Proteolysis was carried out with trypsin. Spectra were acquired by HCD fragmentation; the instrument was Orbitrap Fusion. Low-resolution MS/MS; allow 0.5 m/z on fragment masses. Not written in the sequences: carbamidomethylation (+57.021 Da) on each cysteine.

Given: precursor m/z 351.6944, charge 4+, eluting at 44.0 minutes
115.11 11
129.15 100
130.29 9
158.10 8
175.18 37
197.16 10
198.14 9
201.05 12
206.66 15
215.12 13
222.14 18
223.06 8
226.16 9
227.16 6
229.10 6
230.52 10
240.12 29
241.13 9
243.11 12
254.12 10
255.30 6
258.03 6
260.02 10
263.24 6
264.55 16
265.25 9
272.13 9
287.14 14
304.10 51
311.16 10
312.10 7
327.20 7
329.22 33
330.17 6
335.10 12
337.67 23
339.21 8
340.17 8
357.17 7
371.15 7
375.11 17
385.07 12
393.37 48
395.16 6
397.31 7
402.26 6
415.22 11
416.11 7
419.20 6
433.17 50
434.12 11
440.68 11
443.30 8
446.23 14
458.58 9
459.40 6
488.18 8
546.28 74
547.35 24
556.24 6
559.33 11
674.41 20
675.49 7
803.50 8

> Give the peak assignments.
- 158.10: y1-NH3
- 175.18: y1
- 243.11: b2-NH3
- 287.14: y2-NH3 or b7^3+
- 304.10: y2
- 337.67: y5^2+
- 375.11: b3
- 393.37: y6-H2O^2+
- 402.26: y6^2+
- 415.22: y3-H2O
- 433.17: y3
- 434.12: y3 13C
- 488.18: b4
- 546.28: y4
- 547.35: y4 13C
- 674.41: y5
- 675.49: y5 13C
- 803.50: y6

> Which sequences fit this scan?
MKDILEKLEER
Est. probability: 0.99

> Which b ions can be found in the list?
b3 and b4.